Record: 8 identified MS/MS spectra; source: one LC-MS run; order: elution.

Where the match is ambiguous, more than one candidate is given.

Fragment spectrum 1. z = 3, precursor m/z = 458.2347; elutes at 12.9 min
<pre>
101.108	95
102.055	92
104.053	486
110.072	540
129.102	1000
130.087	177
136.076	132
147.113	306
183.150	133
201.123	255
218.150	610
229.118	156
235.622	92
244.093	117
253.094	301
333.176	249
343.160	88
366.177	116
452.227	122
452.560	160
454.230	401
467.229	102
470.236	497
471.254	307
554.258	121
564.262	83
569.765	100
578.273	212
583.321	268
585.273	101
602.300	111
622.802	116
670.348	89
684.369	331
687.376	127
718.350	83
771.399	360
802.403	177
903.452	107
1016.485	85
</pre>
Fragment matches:
101.108  a1
102.055  immonium E
104.053  immonium M
110.072  immonium H
129.102  y1-H2O
130.087  y1-NH3
147.113  y1
201.123  y2-NH3
218.150  y2
229.118  internal VE
235.622  y4++
244.093  internal EN
253.094  internal HD
333.176  y3
343.160  internal VEN
366.177  internal LHD
452.227  y4-H2O
452.560  precursor-NH3+++
454.230  b4-NH3
467.229  internal TLHD
470.236  y4
471.254  b4
564.262  y10-H2O++
569.765  b10-NH3++
578.273  b10++
583.321  y5
585.273  b5-NH3
602.300  b5
622.802  y11++
684.369  y6
771.399  y7
1016.485  y9
Peptide: KVENMSTLHDAK
Chance of being right: 0.99
Bonds covered: 10 of 11
Observed mass: 1371.682 Da
Order taken from the database: V2-E3

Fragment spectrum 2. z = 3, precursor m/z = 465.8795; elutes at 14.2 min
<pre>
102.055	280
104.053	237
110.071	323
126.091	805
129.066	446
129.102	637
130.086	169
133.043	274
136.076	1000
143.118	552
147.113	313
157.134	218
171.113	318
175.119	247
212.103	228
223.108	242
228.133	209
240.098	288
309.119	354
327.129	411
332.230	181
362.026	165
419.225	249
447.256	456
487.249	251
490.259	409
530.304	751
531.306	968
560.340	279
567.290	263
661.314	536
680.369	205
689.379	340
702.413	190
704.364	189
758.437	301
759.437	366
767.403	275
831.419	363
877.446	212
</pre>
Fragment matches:
102.055  a1
104.053  immonium M
129.102  y1-H2O
130.086  y1-NH3
133.043  immonium C(cam)
147.113  y1
240.098  b2-H2O
332.230  y3
447.256  y4
560.340  y5
689.379  y6
877.446  y8
Peptide: EQC(cam)TGMEIDGKK
Chance of being right: 0.99
Bonds covered: 6 of 11
Observed mass: 1394.617 Da
Order taken from the database: E1-T4, G5-M6, G10-K11

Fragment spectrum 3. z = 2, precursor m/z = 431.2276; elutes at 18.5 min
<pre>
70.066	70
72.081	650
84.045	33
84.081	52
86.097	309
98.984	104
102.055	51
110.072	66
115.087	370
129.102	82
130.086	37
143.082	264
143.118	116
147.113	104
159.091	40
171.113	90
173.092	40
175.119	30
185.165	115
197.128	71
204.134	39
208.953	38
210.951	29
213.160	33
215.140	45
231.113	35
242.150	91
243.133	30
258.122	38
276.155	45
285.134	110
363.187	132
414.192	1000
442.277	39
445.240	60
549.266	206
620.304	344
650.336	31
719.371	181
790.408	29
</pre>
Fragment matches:
72.081  immonium V
84.045  immonium E-H2O
84.081  immonium K-NH3
102.055  immonium E
115.087  a2
129.102  y1-H2O
130.086  y1-NH3
143.082  b2
143.118  internal AV-CO
147.113  y1
159.091  immonium W
171.113  internal AV
242.150  b3
258.122  internal AW
276.155  y2
363.187  y3
549.266  y4
620.304  y5
719.371  y6
790.408  y7
Peptide: AAVAWSEK
Chance of being right: 0.99
Bonds covered: 7 of 7
Observed mass: 860.441 Da
Order taken from the database: none

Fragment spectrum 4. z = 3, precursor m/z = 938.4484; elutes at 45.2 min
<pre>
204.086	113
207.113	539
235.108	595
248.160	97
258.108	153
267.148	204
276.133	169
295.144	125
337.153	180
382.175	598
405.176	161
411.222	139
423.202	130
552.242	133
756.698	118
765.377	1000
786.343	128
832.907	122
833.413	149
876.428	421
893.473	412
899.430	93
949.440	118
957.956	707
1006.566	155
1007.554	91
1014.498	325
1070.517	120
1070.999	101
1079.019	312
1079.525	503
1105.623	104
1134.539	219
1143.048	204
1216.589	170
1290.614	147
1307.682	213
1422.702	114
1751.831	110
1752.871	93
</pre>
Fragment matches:
207.113  a2
235.108  b2
248.160  y2
258.108  internal QE
267.148  internal FF-CO
276.133  internal FQ
295.144  internal FF
382.175  b3
405.176  internal FQE
411.222  y3
423.202  internal FFQ
552.242  internal FFQE
765.377  y6
786.343  b6
832.907  y14++
833.413  y14++ isotope
876.428  y15++
893.473  y7
899.430  b7
949.440  y16-NH3++
957.956  y16++
1006.566  y8
1014.498  y17++
1070.517  y18-NH3++
1079.019  y18++
1079.525  y18++ isotope
1105.623  y9
1134.539  y19-NH3++
1143.048  y19++
1216.589  y20++
1307.682  y11
1422.702  y12
1751.831  y15
Peptide: AYFFQEIYSNQDSDVIKPQEYTK
Chance of being right: 0.99
Bonds covered: 16 of 22
Observed mass: 2812.323 Da
Order taken from the database: A1-Y2, N10-Q11, S13-D14, P18-E20, T22-K23

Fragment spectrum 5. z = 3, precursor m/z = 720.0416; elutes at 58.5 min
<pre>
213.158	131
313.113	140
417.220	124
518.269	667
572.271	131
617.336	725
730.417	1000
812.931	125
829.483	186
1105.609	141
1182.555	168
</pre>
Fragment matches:
213.158  internal LV
313.113  b4-H2O
417.220  y3
518.269  y4
572.271  b6
617.336  y5
730.417  y6
829.483  y7
1105.609  y9
1182.555  b12
Peptide: DGASLQPGDLVEFVIVTNQR
Chance of being right: 0.90
Bonds covered: 8 of 19
Observed mass: 2157.103 Da
Order taken from the database: D1-Q6, P7-V11, N18-R20

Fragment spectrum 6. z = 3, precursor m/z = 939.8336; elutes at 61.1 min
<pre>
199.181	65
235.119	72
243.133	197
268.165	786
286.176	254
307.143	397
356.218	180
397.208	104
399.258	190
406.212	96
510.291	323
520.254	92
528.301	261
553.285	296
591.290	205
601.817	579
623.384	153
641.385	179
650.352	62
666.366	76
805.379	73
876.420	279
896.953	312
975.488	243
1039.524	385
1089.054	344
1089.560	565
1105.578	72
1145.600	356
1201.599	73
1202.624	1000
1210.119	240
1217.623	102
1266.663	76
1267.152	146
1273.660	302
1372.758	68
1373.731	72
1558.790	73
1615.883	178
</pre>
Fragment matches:
235.119  internal PH
243.133  internal LE
268.165  b3-H2O
286.176  b3
307.143  y2
356.218  internal ILE
399.258  b4
406.212  y3
510.291  b5-H2O
520.254  internal PHADV
528.301  b5
553.285  y4
591.290  internal PHADVA
601.817  y10++
623.384  b6-H2O
641.385  b6
650.352  internal PPENVL
666.366  y5
896.953  y16++
1039.524  y19++
1089.054  y20++
1089.560  y20++ isotope
1105.578  y9
1145.600  y21++
1201.599  y22-NH3++
1202.624  y10
1210.119  y22++
1266.663  y23++
1273.660  y11
1373.731  y25++
1558.790  y14
1615.883  b16
Peptide: ATILEIVGDLPHADVAPPENVLFVC(cam)K
Chance of being right: 0.99
Bonds covered: 15 of 25
Observed mass: 2816.479 Da
Order taken from the database: T2-I3, G8-L10, P11-H12, A13-V15, P18-V21, C25-K26

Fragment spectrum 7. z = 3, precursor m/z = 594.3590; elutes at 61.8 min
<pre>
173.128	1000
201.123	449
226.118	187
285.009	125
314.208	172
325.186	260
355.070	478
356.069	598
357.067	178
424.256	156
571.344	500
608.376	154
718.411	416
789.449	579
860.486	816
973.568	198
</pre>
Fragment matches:
173.128  a2
201.123  b2
226.118  internal PQ
314.208  b3
325.186  internal PQV
424.256  internal PQVV
571.344  y5
608.376  internal PQVVIA
718.411  y6
789.449  y7
860.486  y8
973.568  y9
Peptide: SLLAPQVVIAAFPDIVK
Chance of being right: 0.90
Bonds covered: 7 of 16
Observed mass: 1780.055 Da
Order taken from the database: S1-L2, A4-V8, P13-K17

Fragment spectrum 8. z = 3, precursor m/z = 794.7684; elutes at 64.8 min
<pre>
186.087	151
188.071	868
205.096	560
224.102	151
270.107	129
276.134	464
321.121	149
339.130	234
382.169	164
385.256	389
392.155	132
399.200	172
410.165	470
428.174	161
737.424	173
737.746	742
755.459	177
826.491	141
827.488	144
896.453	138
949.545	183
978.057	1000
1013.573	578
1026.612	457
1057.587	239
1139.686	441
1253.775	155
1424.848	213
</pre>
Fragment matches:
270.107  b3
339.130  b4-H2O
385.256  y3
410.165  b5-H2O
428.174  b5
755.459  y6
826.491  y7
827.488  y7 isotope
949.545  y17++
978.057  y18++
1013.573  y19++
1026.612  y9
1139.686  y10
1424.848  y13
Peptide: DGPSAGC(cam)TIVTALLSLAQNKPIR
Chance of being right: 0.90
Bonds covered: 10 of 22
Observed mass: 2381.283 Da
Order taken from the database: D1-P3, C7-V10, T11-L13, S15-L16, Q18-K20, P21-R23

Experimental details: Sample source (organism): Nezara viridula. The peptides come from proteins digested with trypsin. Instrument used: Q Exactive Plus.